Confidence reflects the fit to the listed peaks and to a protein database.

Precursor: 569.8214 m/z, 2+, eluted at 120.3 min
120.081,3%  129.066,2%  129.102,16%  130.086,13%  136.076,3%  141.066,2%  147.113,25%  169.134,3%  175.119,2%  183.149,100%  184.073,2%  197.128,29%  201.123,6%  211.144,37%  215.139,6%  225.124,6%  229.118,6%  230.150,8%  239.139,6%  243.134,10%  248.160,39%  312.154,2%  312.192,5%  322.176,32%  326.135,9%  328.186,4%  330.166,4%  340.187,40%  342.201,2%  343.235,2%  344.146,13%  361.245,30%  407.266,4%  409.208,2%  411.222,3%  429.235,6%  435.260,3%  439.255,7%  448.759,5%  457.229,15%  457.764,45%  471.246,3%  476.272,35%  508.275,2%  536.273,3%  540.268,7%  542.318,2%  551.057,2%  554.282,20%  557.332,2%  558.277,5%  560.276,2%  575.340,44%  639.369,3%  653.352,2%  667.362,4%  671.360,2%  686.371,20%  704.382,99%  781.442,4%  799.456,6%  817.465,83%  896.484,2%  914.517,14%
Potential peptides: {"[-17.0265]-QLPLEVDLTK": "99%"}
PTMs: cyclisation to pyroglutamate on the N-terminus; Calculated mass: 1137.6281 Da; Error: +0.1 ppm; Backbone bonds with an ion: 8 of 9; Taxon: Homo sapiens; Precursor neutral mass: 1137.628 Da
Peak labels:
y1-H2O+: 129.10
y1-NH3+: 130.09
y1+: 147.11
internal-LP-CO: 183.15
a2+: 197.13
internal-EV-CO: 201.12
internal-LP: 211.14
internal-LT: 215.14
b2+: 225.12
internal-EV: 229.12
y2-H2O+: 230.15
internal-LE: 243.13
y2+: 248.16
internal-DLT-H2O: 312.15
b3+: 322.18
internal-EVD-H2O: 326.14
internal-VDL: 328.19
internal-DLT: 330.17
internal-PLE: 340.19
internal-LEV: 342.20
y3-H2O+: 343.24
internal-EVD: 344.15
y3+: 361.25
a4+: 407.27
internal-VDLT: 429.24
b4+: 435.26
internal-PLEV: 439.26
y8-H2O++: 448.76
internal-LEVD: 457.23
y8++: 457.76
y4+: 476.27
internal-PLEVD: 554.28
y5-H2O+: 557.33
y5+: 575.34
internal-PLEVDL: 667.36
y6-H2O+: 686.37
y6+: 704.38
y7-H2O+: 799.46
y7+: 817.47
y8+: 914.52

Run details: The sample was taken from Homo sapiens. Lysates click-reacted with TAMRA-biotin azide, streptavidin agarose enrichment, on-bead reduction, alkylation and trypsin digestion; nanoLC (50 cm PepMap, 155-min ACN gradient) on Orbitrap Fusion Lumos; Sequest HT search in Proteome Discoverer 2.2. Conditions of this sample: strain: OSU-CLL; material: cells; treatment: alkyne-tagged analog 19; time: 2 h; extract: click-chemistry biotin azide streptavidin pull-down, tryptic digest. Proteolysis was carried out with trypsin. The instrument was Orbitrap Fusion Lumos, and the fragmentation method was HCD.